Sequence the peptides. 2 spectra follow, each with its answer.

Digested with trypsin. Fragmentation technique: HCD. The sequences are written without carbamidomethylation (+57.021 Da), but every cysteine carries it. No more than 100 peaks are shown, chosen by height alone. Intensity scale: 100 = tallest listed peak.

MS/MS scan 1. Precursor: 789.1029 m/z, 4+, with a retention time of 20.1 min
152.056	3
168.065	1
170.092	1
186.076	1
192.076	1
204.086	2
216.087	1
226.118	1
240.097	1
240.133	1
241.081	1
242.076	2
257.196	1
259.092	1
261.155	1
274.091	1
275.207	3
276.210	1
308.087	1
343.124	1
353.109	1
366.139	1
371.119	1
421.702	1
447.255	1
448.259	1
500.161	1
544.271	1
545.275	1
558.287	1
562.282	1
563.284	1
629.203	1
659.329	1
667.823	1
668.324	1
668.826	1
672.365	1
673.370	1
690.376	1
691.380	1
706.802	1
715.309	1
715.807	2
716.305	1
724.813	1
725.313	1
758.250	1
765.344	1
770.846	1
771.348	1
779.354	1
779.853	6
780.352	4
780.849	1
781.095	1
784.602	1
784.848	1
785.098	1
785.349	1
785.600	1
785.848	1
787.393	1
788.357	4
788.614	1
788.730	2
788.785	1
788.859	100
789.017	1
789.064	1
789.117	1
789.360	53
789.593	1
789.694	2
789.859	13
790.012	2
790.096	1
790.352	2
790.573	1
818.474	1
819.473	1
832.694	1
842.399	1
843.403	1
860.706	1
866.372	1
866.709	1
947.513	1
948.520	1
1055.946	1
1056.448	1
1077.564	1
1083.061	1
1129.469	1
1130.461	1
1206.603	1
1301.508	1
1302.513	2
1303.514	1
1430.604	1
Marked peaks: y2+ (261.155) | y5+ (558.287) | y6+ (659.329) | y7+ (787.393) | b2+ (259.092) | b17++ (1055.946) | b2-H2O+ (241.081) | p-H2O++++ (784.602) | p-NH3++++ (784.848) | p-NH3++++ iso1 (785.098) | p-NH3++++ iso2 (785.349) | p-NH3++++ iso3 (785.600) | b17++ iso1 (1056.448)
Possible sequences:
1. EEEKM(ox)QVDQEEPHVEEQQQQTPAENK, very likely, 90%

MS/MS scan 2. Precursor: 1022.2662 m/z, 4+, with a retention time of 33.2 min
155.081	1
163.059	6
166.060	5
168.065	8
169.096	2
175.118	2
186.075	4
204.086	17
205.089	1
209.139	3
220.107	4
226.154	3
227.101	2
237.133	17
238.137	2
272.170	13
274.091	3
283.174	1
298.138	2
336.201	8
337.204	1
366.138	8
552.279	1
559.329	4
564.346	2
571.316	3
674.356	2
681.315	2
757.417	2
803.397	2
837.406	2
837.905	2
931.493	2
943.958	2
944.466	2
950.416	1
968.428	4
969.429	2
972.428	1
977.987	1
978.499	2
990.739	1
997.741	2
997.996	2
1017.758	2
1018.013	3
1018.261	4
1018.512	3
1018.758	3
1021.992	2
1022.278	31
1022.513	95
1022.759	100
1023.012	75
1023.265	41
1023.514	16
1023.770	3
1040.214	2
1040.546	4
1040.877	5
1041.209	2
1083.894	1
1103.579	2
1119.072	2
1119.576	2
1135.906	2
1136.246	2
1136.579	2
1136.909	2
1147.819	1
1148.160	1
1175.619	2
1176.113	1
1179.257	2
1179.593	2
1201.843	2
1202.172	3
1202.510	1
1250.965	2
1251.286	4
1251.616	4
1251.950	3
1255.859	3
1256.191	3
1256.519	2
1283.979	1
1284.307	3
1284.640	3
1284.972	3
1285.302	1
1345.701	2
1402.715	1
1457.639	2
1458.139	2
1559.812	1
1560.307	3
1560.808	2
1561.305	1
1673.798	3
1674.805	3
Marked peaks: y5+ (559.329) | y6+ (674.356) | y7+ (803.397) | y8+ (931.493) | y10+ (1103.579) | y16+ (1673.798) | y16++ (837.406) | y19++ (977.987) | y22++ (1119.072) | y23++ (1175.619) | y26++ (1345.701) | y30++ (1559.812) | y30+++ (1040.214) | y33+++ (1135.906) | y36+++ (1250.965) | y37+++ (1283.979) | b2+ (237.133) | b3+ (336.201) | b5+ (552.279) | b6+ (681.315) | b9+ (968.428) | y27-NH3++ (1402.715) | b9-H2O+ (950.416) | a2+ (209.139) | p-H2O++++ (1017.758) | p-NH3++++ (1018.013) | int. GPK (283.174) | int. PEA (298.138) | b2+ iso1 (238.137) | b3+ iso1 (337.204) | y16++ iso1 (837.905) | b9+ iso1 (969.429) | p-NH3++++ iso1 (1018.261) | p-NH3++++ iso2 (1018.512) | p-NH3++++ iso3 (1018.758) | y30+++ iso1 (1040.546) | y30+++ iso2 (1040.877) | y30+++ iso3 (1041.209) | y22++ iso1 (1119.576) | y33+++ iso1 (1136.246) | y33+++ iso2 (1136.579) | y33+++ iso3 (1136.909) | y23++ iso1 (1176.113) | y37+++ iso1 (1284.307) | y37+++ iso2 (1284.640) | y37+++ iso3 (1284.972) | y30++ iso1 (1560.307) | y30++ iso2 (1560.808) | y30++ iso3 (1561.305) | y16+ iso1 (1674.805)
Possible sequences:
1. VHVSEEGTEPEAMLQVLGPKPALPAGTEDTAKEDAANRK, near certain, 99%